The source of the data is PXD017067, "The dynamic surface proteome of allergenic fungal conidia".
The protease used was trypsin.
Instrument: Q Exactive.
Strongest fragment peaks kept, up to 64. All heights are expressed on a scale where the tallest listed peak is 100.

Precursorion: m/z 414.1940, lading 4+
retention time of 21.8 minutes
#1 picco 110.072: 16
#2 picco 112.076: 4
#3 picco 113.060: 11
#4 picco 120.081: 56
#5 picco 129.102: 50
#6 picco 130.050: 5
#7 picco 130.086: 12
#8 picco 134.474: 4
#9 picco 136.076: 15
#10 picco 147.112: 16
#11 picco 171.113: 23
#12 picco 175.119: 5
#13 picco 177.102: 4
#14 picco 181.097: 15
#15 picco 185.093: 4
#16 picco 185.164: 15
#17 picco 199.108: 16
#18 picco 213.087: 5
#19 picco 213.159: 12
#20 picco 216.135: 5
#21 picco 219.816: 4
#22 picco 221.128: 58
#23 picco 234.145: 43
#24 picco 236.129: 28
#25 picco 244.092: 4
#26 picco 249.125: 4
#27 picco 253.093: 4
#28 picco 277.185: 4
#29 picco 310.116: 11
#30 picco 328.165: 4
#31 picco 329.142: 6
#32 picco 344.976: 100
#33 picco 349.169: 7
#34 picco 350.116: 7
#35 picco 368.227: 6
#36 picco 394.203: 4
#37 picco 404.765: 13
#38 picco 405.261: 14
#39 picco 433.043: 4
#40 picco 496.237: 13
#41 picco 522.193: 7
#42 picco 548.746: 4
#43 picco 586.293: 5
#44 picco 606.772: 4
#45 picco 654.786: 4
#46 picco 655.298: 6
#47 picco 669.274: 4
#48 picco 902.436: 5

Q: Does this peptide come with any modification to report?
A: No, none to report.

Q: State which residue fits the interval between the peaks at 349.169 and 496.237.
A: The gap comes to 147.068. The residue that fits is phenylalanine (F), residue mass 147.068.

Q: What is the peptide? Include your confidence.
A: {"PTFPDGHDYKFDSK": "high, 99%"}

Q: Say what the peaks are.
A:
- immonium F, 120.081
- y1-H2O, 129.102
- y2, 234.145
- a2, 171.113
- y1, 147.112
- immonium H, 110.072
- b2, 199.108
- immonium Y, 136.076
- b2-H2O, 181.097
- y4, 496.237
- y1-NH3, 130.086
- int DGH, 310.116
- int PDGHD, 522.193
- y3, 349.169
- y7, 902.436
- y2-H2O, 216.135
- y9++, 548.746
- y6++, 394.203
- y11++, 654.786
- b3-H2O, 328.165

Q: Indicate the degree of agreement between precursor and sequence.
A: That is an error of -0.1 ppm, since the calculated m/z is 414.1940.

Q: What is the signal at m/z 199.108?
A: m/z 199.108 corresponds to b2, i.e. the first 2 residues (PT), charge 1+.

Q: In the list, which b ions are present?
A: b2.

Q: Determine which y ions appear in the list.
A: y1, y2, y3, y4, y6, y7, y9 and y11.